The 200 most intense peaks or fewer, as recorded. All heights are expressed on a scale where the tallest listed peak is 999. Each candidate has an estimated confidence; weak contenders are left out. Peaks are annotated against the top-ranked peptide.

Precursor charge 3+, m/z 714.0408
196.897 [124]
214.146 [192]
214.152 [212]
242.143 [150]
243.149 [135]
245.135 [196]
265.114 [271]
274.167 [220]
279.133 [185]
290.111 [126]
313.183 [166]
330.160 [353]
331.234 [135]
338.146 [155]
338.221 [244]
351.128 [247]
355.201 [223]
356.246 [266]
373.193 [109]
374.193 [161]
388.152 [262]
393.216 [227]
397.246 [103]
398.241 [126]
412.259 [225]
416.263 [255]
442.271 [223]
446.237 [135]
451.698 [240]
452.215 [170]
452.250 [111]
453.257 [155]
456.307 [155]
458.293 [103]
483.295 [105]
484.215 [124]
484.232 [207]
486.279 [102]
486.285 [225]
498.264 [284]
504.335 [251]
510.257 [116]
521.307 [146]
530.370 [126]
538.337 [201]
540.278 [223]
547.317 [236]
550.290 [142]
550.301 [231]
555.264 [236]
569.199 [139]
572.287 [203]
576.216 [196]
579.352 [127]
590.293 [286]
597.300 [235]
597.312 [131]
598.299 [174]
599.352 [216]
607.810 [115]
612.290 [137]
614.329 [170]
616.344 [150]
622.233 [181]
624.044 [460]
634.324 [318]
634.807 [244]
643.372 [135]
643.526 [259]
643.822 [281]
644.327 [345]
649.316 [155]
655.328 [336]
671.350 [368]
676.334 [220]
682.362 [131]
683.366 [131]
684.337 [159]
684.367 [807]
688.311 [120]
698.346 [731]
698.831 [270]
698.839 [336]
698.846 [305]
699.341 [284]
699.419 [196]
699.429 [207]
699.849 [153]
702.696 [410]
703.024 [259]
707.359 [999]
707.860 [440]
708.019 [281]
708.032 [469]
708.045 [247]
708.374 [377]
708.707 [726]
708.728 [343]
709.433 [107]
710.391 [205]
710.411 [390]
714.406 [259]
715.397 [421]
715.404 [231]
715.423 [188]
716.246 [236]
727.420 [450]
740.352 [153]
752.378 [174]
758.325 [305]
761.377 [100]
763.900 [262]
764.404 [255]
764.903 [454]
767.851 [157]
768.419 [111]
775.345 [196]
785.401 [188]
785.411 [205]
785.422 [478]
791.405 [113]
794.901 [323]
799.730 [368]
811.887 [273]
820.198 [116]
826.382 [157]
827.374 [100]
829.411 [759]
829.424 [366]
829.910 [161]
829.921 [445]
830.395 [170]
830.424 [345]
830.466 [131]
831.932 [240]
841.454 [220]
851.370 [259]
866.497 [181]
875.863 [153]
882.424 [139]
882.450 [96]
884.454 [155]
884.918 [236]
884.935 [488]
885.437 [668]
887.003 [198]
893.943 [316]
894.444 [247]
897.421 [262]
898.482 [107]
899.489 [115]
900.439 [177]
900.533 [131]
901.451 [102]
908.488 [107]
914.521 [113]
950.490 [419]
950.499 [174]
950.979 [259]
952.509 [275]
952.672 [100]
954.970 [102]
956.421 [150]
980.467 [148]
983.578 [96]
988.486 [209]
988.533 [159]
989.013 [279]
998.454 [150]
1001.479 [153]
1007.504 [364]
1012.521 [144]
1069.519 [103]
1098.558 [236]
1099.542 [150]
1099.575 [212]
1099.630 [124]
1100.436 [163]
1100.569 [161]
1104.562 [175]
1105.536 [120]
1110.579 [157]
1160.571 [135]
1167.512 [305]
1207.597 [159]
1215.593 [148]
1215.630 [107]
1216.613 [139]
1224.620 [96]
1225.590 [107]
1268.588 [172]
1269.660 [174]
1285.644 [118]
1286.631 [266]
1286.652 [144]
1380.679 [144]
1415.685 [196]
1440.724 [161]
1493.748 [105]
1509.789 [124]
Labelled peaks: 331.23 (y3 +IAK), 547.32 (y5 +SE), 684.37 (y6 +H), 785.41 (y7 +T), 393.22 (y7++), 1099.58 (y10 +SNI), 550.30 (y10++), 607.81 (y11++ +D), 1285.64 (y12 +A), 707.36 (y13++ +Q), 763.90 (y14++ +L), 829.41 (y15++ +M), 483.30 (b4), 614.33 (b5 +M), 727.42 (b6 +L), 442.27 (y4-H2O), 498.26 (y9-NH3++), 1268.59 (y12-NH3), 634.32 (y12-H2O++), 634.81 (y12-NH3++), 698.35 (y13-H2O++), 698.84 (y13-NH3++), 1509.79 (y14-NH3), 884.45 (y16-H2O++), 884.94 (y16-NH3++), 597.30 (b5-NH3), 710.39 (b6-NH3), 908.49 (b8-H2O), 1110.58 (b10-H2O), 1224.62 (b11-H2O), 1225.59 (b11-NH3), 831.93 (b15-H2O++), 988.49 (b18-H2O++), 989.01 (b18-NH3++), 214.15 (a2), 699.43 (a6), 708.03 (parent-H2O+++), 373.19 (IQM internal), 486.28 (LIQM internal), 598.30 (b5-NH3 13C), 698.85 (y13-H2O++ 13C), 699.34 (y13-NH3++ 13C), 699.85 (y13-NH3++ 13C2), 707.86 (y13++ 13C), 764.40 (y14++ 13C), 764.90 (y14++ 13C2), 829.91 (y15++ 13C), 885.44 (y16-NH3++ 13C), 1100.57 (y10 13C), 1286.65 (y12 13C)
Possible sequences:
1) QLIQMLQADSNITHSEIAK	0.90
Calculated monoisotopic mass: 2139.0994 Da
Precursor mass error: +0.5 ppm
Backbone bonds with an ion: 10 of 18
Taxon: Candidatus Lokiarchaeum
Neutral mass: 2139.101 Da

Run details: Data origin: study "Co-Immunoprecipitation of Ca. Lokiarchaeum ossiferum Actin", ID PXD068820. The material is from Candidatus Lokiarchaeum ossiferum. Sample conditions: material: formaldehyde-crosslinked cell lysate; treatment: IgG beads (control); extract: immunoprecipitation, on-bead digest. The proteins were cleaved with trypsin. Data were collected on timsTOF HT.